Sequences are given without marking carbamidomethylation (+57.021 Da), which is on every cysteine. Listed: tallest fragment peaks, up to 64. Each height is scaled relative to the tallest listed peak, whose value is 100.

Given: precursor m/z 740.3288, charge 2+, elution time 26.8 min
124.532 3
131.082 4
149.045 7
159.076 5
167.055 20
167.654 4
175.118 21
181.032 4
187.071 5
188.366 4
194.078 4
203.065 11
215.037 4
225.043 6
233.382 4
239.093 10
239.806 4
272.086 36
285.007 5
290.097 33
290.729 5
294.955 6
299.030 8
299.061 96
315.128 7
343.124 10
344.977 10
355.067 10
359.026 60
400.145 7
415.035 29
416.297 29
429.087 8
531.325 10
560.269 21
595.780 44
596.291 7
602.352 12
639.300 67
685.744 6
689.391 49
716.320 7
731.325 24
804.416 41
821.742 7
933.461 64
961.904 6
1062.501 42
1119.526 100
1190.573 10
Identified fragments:
* 131.082 = internal SA-CO
* 159.076 = internal SA
* 175.118 = y1
* 187.071 = internal GE
* 203.065 = b2
* 272.086 = b3-H2O
* 290.097 = b3
* 343.124 = b4-H2O
* 400.145 = b5-H2O
* 416.297 = y3
* 531.325 = y4
* 560.269 = y10²⁺
* 595.780 = y11²⁺
* 602.352 = y5
* 639.300 = y12²⁺
* 689.391 = y6
* 731.325 = p-H2O²⁺
* 804.416 = y7
* 933.461 = y8
* 1062.501 = y9
* 1119.526 = y10
* 1190.573 = y11
Assignment: SDSAGEEDSADLKR (prob. 0.99)
Modifications: none; Formula: C57H94N18O28; Explained intensity: 65%; From protein: ATPase MORC2 (MORC2, Q9Y6X9); Location: 777-790; Organism: Homo sapiens; Neutral mass: 1478.643 Da

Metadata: The sample was obtained from Homo sapiens. Precursors were fragmented using HCD.